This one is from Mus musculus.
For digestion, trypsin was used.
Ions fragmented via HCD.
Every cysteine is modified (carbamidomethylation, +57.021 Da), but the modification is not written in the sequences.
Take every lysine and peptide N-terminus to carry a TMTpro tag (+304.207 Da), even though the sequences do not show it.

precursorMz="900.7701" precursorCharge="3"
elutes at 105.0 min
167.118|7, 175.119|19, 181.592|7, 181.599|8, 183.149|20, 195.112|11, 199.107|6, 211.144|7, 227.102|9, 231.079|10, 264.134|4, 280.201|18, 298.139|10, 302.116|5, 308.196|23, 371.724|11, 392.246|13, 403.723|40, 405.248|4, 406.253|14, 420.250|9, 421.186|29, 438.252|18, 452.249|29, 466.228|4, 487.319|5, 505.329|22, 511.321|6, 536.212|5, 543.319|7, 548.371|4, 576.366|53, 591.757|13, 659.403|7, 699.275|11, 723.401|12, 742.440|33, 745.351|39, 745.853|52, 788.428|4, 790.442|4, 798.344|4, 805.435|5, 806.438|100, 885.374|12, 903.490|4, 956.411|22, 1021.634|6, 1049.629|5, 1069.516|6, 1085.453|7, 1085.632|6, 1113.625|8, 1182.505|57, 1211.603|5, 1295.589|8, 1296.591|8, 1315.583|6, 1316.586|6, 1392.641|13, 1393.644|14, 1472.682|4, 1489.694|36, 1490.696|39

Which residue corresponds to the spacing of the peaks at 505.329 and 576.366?
Gap of 71.037 observed, consistent with residue mass 71.037 for alanine (A).

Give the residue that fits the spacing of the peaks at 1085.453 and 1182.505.
The spacing comes out at 97.052. That corresponds to proline (P), residue mass 97.053.

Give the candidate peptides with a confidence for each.
SLAM[Oxidation]T[Phospho]PPLPPLPEASVYDMDR 0.99

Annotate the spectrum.
167.118 int(PP-CO); 175.119 y1+; 183.149 int(PL-CO); 195.112 int(PP); 199.107 int(PE-CO); 211.144 int(PL); 227.102 int(PE); 298.139 int(PEA); 308.196 int(PPL); 392.246 b1+; 405.248 int(PPLP); 421.186 y3+; 487.319 b2-H2O+; 505.329 b2+; 536.212 y4+; 548.371 a3+; 576.366 b3+; 591.757 y10++; 659.403 b4-CH4SO+; 699.275 y5+; 723.401 b4+; 745.351 y13++; 745.853 y13++ isotope; 798.344 y6+; 806.438 b5-H3PO4+; 885.374 y7+; 903.490 b6-H3PO4+; 956.411 y8+; 1085.453 y9+; 1113.625 b8-H3PO4+; 1182.505 y10+; 1211.603 b8+; 1295.589 y11+; 1296.591 y11+ isotope; 1392.641 y12+; 1393.644 y12+ isotope; 1472.682 y13-NH3+; 1489.694 y13+; 1490.696 y13+ isotope

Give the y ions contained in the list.
y1, y3, y4, y5, y6, y7, y8, y9, y10, y11, y12 and y13.

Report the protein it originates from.
Sorbin and SH3 domain containing 1 (Sorbs1, A0A5F8MPJ2), residues 904 to 924.

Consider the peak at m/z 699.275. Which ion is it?
The peak at m/z 699.275 belongs to y5+, i.e. the last 5 residues (YDMDR), charge 1+.

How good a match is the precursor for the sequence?
Referenced to the computed m/z of 900.7710, the error is -1.0 ppm.